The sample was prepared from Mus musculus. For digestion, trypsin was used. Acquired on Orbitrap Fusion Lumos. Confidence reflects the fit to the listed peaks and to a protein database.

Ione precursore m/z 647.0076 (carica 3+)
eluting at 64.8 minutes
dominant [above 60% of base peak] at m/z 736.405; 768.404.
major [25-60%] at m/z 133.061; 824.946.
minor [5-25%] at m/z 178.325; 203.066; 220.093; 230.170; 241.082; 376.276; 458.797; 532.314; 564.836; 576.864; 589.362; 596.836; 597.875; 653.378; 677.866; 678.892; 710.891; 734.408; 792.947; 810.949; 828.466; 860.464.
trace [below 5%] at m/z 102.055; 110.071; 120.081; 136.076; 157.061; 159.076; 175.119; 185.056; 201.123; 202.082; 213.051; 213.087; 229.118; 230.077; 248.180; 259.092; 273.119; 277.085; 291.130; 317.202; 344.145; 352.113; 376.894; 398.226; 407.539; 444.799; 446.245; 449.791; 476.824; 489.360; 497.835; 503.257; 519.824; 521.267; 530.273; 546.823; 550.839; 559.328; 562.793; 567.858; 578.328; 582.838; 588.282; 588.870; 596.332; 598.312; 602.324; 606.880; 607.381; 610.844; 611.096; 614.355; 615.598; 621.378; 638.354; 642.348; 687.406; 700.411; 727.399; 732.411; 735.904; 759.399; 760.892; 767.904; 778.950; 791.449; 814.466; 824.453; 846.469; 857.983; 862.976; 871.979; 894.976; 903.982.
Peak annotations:
133.061  y1 +N
220.093  y2 +S
291.130  y3 +A
317.202  b1 +[+229.1629]-S
446.245  b2 +E
559.328  b3 +L
458.797  b4^2 +K[+229.1629]
532.314  b5^2 +M[+15.9949]
596.836  b6^2 +E
653.378  b7^2 +I
710.891  b8^2 +D
768.404  b9^2 +D
824.946  b10^2 +L
860.464  b11^2 +A
903.982  b12^2 +S
202.082  y2-H2O
203.066  y2-NH3
273.119  y3-H2O
449.791  b4-H2O^2
759.399  b9-H2O^2
894.976  b12-H2O^2
159.076  int. AS
201.123  int. ID-CO
229.118  int. ID
277.085  int. M[+15.9949]E
344.145  int. IDD
102.055  immonium E
230.170  cleaved tag
Peptide call: [+229.1629]-SELK[+229.1629]M[+15.9949]EIDDLASN, probability 99%
Chemical formula: C76[13C]8H141N17[15N]2O30S | Backbone bonds with an ion: 12 of 12 | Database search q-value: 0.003 | Source protein: Myosin-4 (Myh4, Q5SX39) | Taxon: Mus musculus | Specificity: one end was not made by the enzyme | Order taken from the database: none